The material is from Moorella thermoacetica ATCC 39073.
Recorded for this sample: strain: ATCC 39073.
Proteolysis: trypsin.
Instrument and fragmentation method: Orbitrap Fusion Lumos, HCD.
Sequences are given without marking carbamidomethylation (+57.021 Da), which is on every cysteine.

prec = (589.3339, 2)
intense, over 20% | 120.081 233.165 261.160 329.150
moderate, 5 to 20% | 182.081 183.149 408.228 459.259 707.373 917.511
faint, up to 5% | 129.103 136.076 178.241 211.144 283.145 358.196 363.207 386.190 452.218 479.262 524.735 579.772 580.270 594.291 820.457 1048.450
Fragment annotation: 120.08 imm F, 129.10 y1-H2O, 183.15 int. PL-CO, 211.14 int. PL, 233.17 a2, 261.16 b2, 408.23 y3, 459.26 y8(2+), 479.26 y4, 594.29 y5, 707.37 y6, 820.46 y7, 917.51 y8
Rank 1: LFPLIDANFK (0.70) / LFPIIDANFK (0.25)
These differ only by I and L, which have the same mass.
Measured neutral mass: 1176.653 Da